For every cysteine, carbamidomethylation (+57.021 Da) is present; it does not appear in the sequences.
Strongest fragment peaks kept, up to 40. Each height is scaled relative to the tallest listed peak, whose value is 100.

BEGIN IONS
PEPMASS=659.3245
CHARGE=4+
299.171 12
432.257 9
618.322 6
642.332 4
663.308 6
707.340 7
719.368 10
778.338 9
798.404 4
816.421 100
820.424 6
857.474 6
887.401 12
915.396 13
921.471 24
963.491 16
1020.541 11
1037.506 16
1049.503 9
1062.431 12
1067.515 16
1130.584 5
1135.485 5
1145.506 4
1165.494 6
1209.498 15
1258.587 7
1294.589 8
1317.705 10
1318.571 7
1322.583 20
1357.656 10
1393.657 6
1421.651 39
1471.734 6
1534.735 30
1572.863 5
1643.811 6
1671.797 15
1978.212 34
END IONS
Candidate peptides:
1. IDRYDDHM[Oxidation]FIVLHFPTADKER | 99%
Calculated mass: 2633.2697 Da | Precursor error: -0.3 ppm | Bond coverage: 13 of 20 | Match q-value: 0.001 | Order not shown by the fragments: I1-D5, A17-D18, K19-R21
Marked peaks:
432.257  y3+
618.322  y5+
663.308  b5+
719.368  y6+
778.338  b6+
798.404  y7-H2O+
816.421  y7+
887.401  a7+
915.396  b7+
963.491  y8+
1062.431  b8+
1145.506  b9-CH4SO+
1209.498  b9+
1258.587  b10-CH4SO+
1294.589  a10+
1322.583  b10+
1357.656  b11-CH4SO+
1393.657  a11+
1421.651  b11+
1534.735  b12+
1572.863  y13+
1643.811  a13+
1671.797  b13+

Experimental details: In terms of species, the sample is from Nitrososphaera viennensis EN76. Experimental condition: strain: EN76; material: membrane fraction; medium: freshwater medium with ammonium chloride and pyruvate; setting: continuous bioreactor culture; extract: n-dodecyl-beta-D-maltoside solubilised membrane proteins, gel bands. Enzyme: trypsin. Instrument: Q Exactive HF. Peaks come from MaxQuant's processed lists, in which most multiply charged fragments are given as 1+.